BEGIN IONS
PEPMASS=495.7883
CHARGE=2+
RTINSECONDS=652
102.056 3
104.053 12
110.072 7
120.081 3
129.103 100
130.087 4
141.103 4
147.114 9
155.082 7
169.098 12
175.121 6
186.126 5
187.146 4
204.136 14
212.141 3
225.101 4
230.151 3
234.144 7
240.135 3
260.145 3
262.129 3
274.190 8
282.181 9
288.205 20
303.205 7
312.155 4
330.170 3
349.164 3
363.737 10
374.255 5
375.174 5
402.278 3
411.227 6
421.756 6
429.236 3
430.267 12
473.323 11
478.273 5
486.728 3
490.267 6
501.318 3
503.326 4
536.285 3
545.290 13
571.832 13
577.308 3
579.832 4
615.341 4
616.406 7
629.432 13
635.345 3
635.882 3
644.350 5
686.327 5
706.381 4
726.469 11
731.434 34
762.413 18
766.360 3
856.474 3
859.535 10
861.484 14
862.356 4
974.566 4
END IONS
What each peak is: y1 at 147.114; y2 at 204.136; y3 at 303.205; y4 at 402.278; y5 at 503.326; y6 at 616.406; y7 at 731.434; y8 at 859.535; y8++ at 430.267; b2 at 260.145; b3 at 375.174; y1-H2O at 129.103; y1-NH3 at 130.087; y2-H2O at 186.126; y8-NH3++ at 421.756; internal-DLT-H2O at 312.155; internal-DLT at 330.170; internal-DLTV at 429.236; imm(M) at 104.053
Shortlist:
* MKDLTVVGK	99%
Modifications: none
Theoretical neutral mass: 989.5580 Da
Precursor error: +4.1 ppm
Share of listed intensity explained: 46%
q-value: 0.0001
Protein's organism: Acididesulfobacillus acetoxydans
Neutral mass: 989.562 Da
Order taken from the database: none

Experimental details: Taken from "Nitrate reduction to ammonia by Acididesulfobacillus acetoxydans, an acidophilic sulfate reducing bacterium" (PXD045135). organism=Acididesulfobacillus acetoxydans. Recorded for this sample: strain: DSM 29876; material: cells; medium: anoxic basal medium with glycerol and yeast extract; time: mid-exponential phase; treatment: sulfate as electron acceptor (20 mM sulfate). The sample was digested using trypsin. Acquisition: HCD on Orbitrap Exploris 480.